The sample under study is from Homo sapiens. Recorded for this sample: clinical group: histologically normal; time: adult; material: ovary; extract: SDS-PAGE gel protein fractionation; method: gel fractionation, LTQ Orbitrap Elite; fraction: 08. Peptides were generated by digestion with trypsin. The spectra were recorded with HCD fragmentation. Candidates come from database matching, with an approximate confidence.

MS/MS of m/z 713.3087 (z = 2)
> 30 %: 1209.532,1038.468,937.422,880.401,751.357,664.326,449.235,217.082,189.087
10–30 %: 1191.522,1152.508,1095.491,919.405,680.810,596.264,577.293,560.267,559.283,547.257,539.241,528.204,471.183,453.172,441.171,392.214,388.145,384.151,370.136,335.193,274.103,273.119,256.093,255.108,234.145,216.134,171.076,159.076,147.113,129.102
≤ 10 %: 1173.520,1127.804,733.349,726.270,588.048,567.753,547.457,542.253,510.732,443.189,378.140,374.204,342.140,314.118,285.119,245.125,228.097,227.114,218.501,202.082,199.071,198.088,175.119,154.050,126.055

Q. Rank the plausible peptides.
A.
#1 SEGGGTGESSQGGTSK	99%

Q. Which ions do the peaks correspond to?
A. y1 = 147.11 | y2 = 234.15 | y3 = 335.19 | y4 = 392.21 | y5 = 449.24 | y6 = 577.29 | y7 = 664.33 | y8 = 751.36 | y9 = 880.40 | y10 = 937.42 | y11 = 1038.47 | y12 = 1095.49 | y13 = 1152.51 | y14 = 1209.53 | b2 = 217.08 | b3 = 274.10 | b5 = 388.15 | y1-18 = 129.10 | y2-18 = 216.13 | y4-18 = 374.20 | y6-18 = 559.28 | y6-17 = 560.27 | y8-18 = 733.35 | y10-18 = 919.41 | y11-18^2+ = 510.73 | y12-18^2+ = 539.24 | y13-18^2+ = 567.75 | y14-18 = 1191.52 | y14-18^2+ = 596.26 | b2-18 = 199.07 | b3-18 = 256.09 | b5-18 = 370.14 | b6-18 = 471.18 | b7-18 = 528.20 | a2 = 189.09 | internal-GT = 159.08 | internal-SQG-18 = 255.11 | internal-SQG = 273.12

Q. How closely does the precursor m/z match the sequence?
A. We calculate m/z 713.3080, so the error is +0.9 ppm.